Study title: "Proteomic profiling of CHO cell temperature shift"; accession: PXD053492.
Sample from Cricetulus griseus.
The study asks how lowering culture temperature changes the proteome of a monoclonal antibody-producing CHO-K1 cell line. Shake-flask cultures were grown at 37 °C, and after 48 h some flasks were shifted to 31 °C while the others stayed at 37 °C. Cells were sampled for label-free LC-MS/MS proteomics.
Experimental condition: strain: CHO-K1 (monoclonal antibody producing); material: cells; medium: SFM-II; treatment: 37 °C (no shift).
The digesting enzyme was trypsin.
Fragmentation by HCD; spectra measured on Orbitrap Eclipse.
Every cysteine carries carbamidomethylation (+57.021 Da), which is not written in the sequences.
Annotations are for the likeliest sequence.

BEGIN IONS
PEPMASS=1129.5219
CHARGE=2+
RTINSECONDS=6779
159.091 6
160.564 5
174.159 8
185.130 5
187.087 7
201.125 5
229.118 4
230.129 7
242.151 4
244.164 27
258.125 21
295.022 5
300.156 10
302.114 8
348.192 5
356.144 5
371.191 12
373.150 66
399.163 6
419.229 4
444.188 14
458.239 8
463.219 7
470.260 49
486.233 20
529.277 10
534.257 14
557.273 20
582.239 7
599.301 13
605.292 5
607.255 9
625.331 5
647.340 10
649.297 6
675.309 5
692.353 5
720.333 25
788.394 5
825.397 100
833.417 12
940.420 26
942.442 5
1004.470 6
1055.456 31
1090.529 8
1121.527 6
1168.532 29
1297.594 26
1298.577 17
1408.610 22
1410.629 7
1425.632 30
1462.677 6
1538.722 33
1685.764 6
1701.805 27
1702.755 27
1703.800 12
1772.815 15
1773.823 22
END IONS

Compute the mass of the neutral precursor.
Taking the proton mass 1.00728 off the m/z and then multiplying by 2 gives 2257.029 Da.

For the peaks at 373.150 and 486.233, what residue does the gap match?
Observed difference: 113.083. Matching residue: leucine or isoleucine (L/I). Residue mass: 113.084.

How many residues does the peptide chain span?
Residues: 19.

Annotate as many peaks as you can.
y2+ +PK = 244.164 | y4+ +PE = 470.260 | y5+ +E = 599.301 | y7+ +PE = 825.397 | y8+ +D = 940.420 | y9+ +D = 1055.456 | y10+ +I = 1168.532 | y11+ +E = 1297.594 | y11++ = 649.297 | y12+ +Q = 1425.632 | y13+ +L = 1538.722 | y14+ +Y = 1701.805 | y15+ +A = 1772.815 | b2+ +AW = 258.125 | b3+ +D = 373.150 | b4+ +I = 486.233 | b5+ +A = 557.273 | b6+ +Y = 720.333 | b7+ +L = 833.417 | b9+ +QE = 1090.529 | y12-NH3+ = 1408.610 | a2+ = 230.129 | a4+ = 458.239 | a5+ = 529.277 | internal-IA = 185.130 | internal-DI-CO = 201.125 | internal-DI = 229.118 | internal-LQ = 242.151 | internal-DIA = 300.156 | internal-WD = 302.114 | internal-IAY = 348.192 | internal-PEE = 356.144 | internal-LQE = 371.191 | internal-DIAY = 463.219 | internal-YLQE = 534.257 | internal-PEEPE = 582.239 | imm. W = 159.091 | y15+ M+1 = 1773.823

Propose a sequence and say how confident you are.
AWDIAYLQEIDDPEEPEPK [high, 99%]

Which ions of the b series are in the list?
b2, b3, b4, b5, b6, b7 and b9.

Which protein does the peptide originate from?
WD repeat-containing protein 3 (Wdr3, A0A061IKB4), residues 217 to 235 (not unique: other genes encoding it, 1).